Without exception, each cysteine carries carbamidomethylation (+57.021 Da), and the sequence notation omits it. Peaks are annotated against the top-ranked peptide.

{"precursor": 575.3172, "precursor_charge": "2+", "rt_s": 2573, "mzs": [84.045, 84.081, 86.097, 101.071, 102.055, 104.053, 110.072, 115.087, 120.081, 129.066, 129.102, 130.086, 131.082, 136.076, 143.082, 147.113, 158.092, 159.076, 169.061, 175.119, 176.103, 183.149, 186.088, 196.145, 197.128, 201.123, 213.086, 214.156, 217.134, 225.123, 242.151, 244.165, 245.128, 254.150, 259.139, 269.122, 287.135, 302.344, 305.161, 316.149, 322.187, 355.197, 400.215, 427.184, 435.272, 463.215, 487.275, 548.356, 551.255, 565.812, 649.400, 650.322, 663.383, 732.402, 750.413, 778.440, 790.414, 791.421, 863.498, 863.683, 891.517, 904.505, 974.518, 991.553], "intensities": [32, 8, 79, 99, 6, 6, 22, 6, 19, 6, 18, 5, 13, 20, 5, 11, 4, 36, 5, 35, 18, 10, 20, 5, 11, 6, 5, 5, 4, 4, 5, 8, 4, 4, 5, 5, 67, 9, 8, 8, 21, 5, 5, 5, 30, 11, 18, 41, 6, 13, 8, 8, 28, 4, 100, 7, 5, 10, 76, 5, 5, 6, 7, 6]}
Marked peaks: y6 (750.41), immonium Q (101.07), immonium L/I (86.10), y7 (863.50), b3 (287.14), y4 (548.36), b2 (159.08), y1 (175.12), immonium Q-NH3 (84.05), y3 (435.27), y5 (663.38), y2 (322.19), internal-GQ (186.09), immonium F (120.08), y8-H2O²⁺ (487.28), a2 (131.08), y2-NH3 (305.16), internal-LSD (316.15), internal-LS (201.12), y8 (991.55), internal-QL-CO (214.16), a3 (259.14), b4 (400.22), b3-H2O (269.12), internal-QL (242.15), y1-NH3 (158.09), y6-H2O (732.40)
Possible sequences:
1. TGQLSDILFR [0.99]
Bonds covered: 8 of 9 | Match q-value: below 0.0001 | Taxon: Giardia duodenalis | Order not shown by the fragments: T1-G2

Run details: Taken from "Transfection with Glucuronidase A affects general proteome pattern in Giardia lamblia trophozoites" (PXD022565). Organism of origin: Giardia duodenalis assemblage B. Sample details: strain: WBC6; material: trophozoites; genotype: wild type (untransfected); medium: modified TYI-S-33. The digestion used trypsin. Mass spectrometer: Q Exactive HF. Fragmentation method: HCD.